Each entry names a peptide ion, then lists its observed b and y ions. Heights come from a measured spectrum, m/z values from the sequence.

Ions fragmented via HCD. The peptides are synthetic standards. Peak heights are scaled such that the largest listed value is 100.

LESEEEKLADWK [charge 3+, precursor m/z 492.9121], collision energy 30
147.113 58 y1
243.134 32 b2
333.192 100 y2
445.243 3 y7^2
448.219 9 y3
509.764 3 y8^2
519.256 15 y4
574.285 5 y9^2
617.801 78 y10^2
632.340 16 y5
682.322 42 y11^2
760.435 10 y6
889.478 12 y7
1018.520 12 y8

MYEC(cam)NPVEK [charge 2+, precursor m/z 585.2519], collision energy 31
147.113 23 y1
276.155 7 y2
295.111 21 b2
424.154 5 b3
472.277 32 y4
519.732 12 y8^2
586.320 15 y5
746.350 40 y6
875.393 100 y7
1038.456 45 y8

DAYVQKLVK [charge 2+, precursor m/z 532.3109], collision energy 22
147.113 34 y1
187.071 18 b2
246.181 12 y2
350.135 36 b3
353.182 1 b6^2
357.747 2 y6^2
359.265 7 y3
409.724 2 b7^2
439.279 100 y7^2
449.203 11 b4
459.258 1 b8^2
474.797 55 y8^2
487.360 8 y4
577.262 4 b5
615.419 29 y5
705.357 3 b6
714.487 37 y6
818.441 11 b7
877.551 15 y7
917.509 21 b8

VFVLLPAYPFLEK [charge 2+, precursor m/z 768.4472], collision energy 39
147.113 4 y1
247.144 100 b2
276.155 6 y2
346.213 32 b3
389.239 10 y3
459.297 1 b4
482.761 1 y8^2
536.308 3 y4
572.381 1 b5
633.361 19 y5
796.424 4 y6
867.461 1 y7
964.514 6 y8
1077.598 1 y9
1190.682 1 y10
1289.750 1 y11

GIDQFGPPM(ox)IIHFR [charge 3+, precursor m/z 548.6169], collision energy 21
171.113 11 b2
175.119 1 y1
286.140 8 b3
322.187 1 y2
414.198 5 b4
459.246 4 y3
465.255 2 y7^2
513.781 28 y8^2
542.292 100 y9^2
561.267 11 b5
615.826 72 y10^2
618.288 3 b6
679.856 9 y11^2
737.369 61 y12^2
793.911 3 y13^2
929.503 3 y7

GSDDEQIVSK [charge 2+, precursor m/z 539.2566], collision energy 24
145.061 44 b2
147.113 28 y1
234.145 100 y2
260.088 12 b3
333.213 55 y3
375.115 13 b4
446.297 26 y4
467.230 32 y8^2
504.157 5 b5
510.746 24 y9^2
574.356 36 y5
632.216 6 b6
703.398 33 y6
745.300 22 b7
818.425 51 y7
844.368 23 b8
933.452 61 y8

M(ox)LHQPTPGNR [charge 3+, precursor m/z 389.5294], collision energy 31
175.119 7 y1
222.122 11 y4^2
263.626 3 b4^2
289.162 2 y2
346.183 12 y3
362.676 2 b6^2
398.186 6 b3
443.236 100 y4
526.244 15 b4
544.284 2 y5
641.337 3 y6
724.345 1 b6
769.395 1 y7

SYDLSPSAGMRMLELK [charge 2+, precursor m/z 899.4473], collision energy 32
147.113 26 y1
251.103 17 b2
260.197 34 y2
366.130 78 b3
479.214 7 b4
566.246 13 b5
616.828 39 y11^2
660.344 21 y12^2
716.886 11 y13^2
774.400 8 y14^2
977.527 9 y8
1048.564 6 y9
1135.596 7 y10
1232.649 100 y11
1319.681 35 y12
1538.698 17 b14

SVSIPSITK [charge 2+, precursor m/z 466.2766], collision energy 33
147.113 4 y1
187.108 26 b2
248.160 14 y2
273.168 3 y5^2
274.140 9 b3
361.245 6 y3
448.277 5 y4
545.329 100 y5
658.413 7 y6
745.445 50 y7

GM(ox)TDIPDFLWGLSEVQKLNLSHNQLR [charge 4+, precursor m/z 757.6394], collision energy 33
175.119 17 y1
205.064 83 b2
288.203 4 y2
306.112 21 b3
334.185 5 y5^2
377.701 4 y6^2
416.262 6 y3
421.139 39 b4
483.948 1 y12^3
491.265 3 y8^2
526.962 1 y13^3
530.305 14 y4
534.223 23 b5
547.807 6 y9^2
555.973 5 y14^3
593.667 5 y15^3
611.854 12 y10^2
612.674 6 y16^3
667.363 20 y5
674.701 12 y17^3
675.884 8 y11^2
712.396 3 y18^3
725.418 15 y12^2
746.303 2 b7
754.395 24 y6
761.418 3 y19^3
789.939 12 y13^2
832.112 38 y21^3
833.455 47 y14^2
867.480 10 y7
869.806 6 y22^3
889.997 20 y15^2
893.371 5 b8
918.508 100 y16^2
981.522 20 y8
1006.455 3 b9
1011.548 81 y17^2
1068.090 17 y18^2
1094.607 16 y9
1141.624 12 y19^2
1199.137 8 y20^2
1222.702 7 y10
1247.664 20 y21^2
1350.760 8 y11
1449.828 2 y12
1665.903 1 y14

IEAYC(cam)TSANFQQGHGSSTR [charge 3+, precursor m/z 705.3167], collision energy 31
175.119 9 y1
182.103 2 y3^2
243.134 100 b2
276.167 3 y2
314.171 61 b3
322.659 3 y6^2
351.170 3 y7^2
363.199 7 y3
415.199 3 y8^2
450.231 7 y4
477.234 5 b4
507.252 29 y5
552.763 9 y10^2
609.784 21 y11^2
644.311 14 y6
645.303 23 y12^2
688.819 48 y13^2
701.333 35 y7
739.343 72 y14^2
819.358 78 y15^2
825.345 4 b7
829.391 22 y8
900.890 34 y16^2
936.408 57 y17^2
957.450 24 y9
1000.929 11 y18^2
1104.518 12 y10
1218.561 14 y11
1289.598 7 y12
1376.630 7 y13

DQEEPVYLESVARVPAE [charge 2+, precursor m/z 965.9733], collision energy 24
148.060 1 y1
219.098 3 y2
244.093 33 b2
316.150 100 y3
373.135 32 b3
415.219 17 y4
502.178 39 b4
571.320 16 y5
599.231 2 b5
642.357 23 y6
698.299 12 b6
715.388 17 y13^2
741.425 7 y7
758.868 5 b13^2
779.909 3 y14^2
808.402 5 b14^2
828.457 19 y8
844.430 2 y15^2
856.928 2 b15^2
861.362 11 b7
892.447 4 b16^2
908.460 1 y16^2
957.500 26 y9
974.447 10 b8
1070.584 20 y10
1103.489 5 b9
1190.521 2 b10
1233.647 17 y11
1289.590 1 b11
1332.716 2 y12
1360.627 1 b12
1429.769 24 y13
1516.728 1 b13
1558.811 1 y14
1615.796 3 b14

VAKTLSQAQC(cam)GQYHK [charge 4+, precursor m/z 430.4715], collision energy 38
147.113 36 y1
171.113 24 b2
284.172 100 y2
299.208 10 b3
316.661 6 y5^2
396.677 16 y6^2
400.255 12 b4
447.235 54 y3
496.224 8 y8^2
513.340 6 b5
575.294 9 y4
600.372 3 b6
603.770 6 y10^2
632.315 77 y5
728.430 3 b7
792.346 90 y6
920.404 9 y7
991.441 25 y8
1206.532 10 y10